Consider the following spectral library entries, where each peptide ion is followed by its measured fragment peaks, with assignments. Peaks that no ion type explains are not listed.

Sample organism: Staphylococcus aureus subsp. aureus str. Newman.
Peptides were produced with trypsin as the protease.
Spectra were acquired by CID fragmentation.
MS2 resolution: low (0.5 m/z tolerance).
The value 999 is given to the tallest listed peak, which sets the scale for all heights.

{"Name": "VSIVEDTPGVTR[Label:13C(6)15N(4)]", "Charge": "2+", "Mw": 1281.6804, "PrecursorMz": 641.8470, "peakList": [[187.11,63,"b2"],[282.13,229,"b3-H2O"],[286.20,80,"y2"],[300.07,139,"b3"],[371.21,99,"a4"],[399.25,187,"b4"],[425.29,69,"y4-NH3"],[442.39,103,"y4"],[510.21,95,"b5-H2O"],[539.40,598,"y5"],[548.76,294,"y10²⁺"],[592.29,70,"y11²⁺"],[632.65,954,"prec-H2O²⁺"],[726.30,115,"b7-H2O"],[744.41,234,"b7"],[755.40,525,"y7"],[866.48,135,"y8-H2O"],[884.49,999,"y8"],[983.52,488,"y9"],[997.53,107,"b10"],[1096.64,66,"y10"]]}
Estimated probability: 0.99

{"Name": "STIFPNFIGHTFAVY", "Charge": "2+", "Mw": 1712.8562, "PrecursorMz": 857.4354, "peakList": [[633.35,136,"y11²⁺"],[717.42,374,"b13²⁺"],[766.89,999,"b14²⁺"],[794.52,264,"y7"],[807.56,130,"b7"],[907.58,140,"y8"],[1265.68,876,"y11"],[1362.80,185,"b12"],[1412.74,145,"y12"],[1433.75,505,"b13"]]}
Estimated probability: 0.98